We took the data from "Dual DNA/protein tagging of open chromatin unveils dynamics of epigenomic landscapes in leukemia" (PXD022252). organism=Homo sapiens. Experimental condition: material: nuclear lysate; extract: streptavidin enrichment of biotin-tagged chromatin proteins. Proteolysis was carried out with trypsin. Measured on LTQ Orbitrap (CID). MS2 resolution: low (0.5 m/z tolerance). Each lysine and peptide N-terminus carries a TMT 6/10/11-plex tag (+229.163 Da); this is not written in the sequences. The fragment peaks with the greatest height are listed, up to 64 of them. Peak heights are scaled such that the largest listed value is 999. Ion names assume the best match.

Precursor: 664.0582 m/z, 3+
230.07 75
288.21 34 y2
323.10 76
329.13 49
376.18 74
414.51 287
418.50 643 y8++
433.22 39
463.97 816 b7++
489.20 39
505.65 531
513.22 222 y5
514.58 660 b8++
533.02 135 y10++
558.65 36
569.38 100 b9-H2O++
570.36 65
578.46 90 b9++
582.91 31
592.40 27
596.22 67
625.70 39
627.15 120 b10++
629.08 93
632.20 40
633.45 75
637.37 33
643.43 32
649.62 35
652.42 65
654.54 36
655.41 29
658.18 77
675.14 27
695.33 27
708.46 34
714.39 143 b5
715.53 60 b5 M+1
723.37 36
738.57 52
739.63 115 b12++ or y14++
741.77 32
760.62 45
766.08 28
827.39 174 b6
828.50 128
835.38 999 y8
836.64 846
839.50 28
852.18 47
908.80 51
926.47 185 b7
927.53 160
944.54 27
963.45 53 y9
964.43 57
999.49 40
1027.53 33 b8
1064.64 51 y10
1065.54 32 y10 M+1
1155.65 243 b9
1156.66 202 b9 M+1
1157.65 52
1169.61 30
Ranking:
1. IAVSNIVTQPPQPGAIR (99%)
Modifications: only the fixed ones | Chemical formula: C86[13C]4H153N24[15N]O25 | Monoisotopic mass: 1989.1574 Da | Error: -2.3 ppm | Cleavages seen: 8 of 16 | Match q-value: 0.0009 | Neutral mass: 1989.153 Da | Residues the ladder does not order: I1-N5, P11-Q12, P13-A15, I16-R17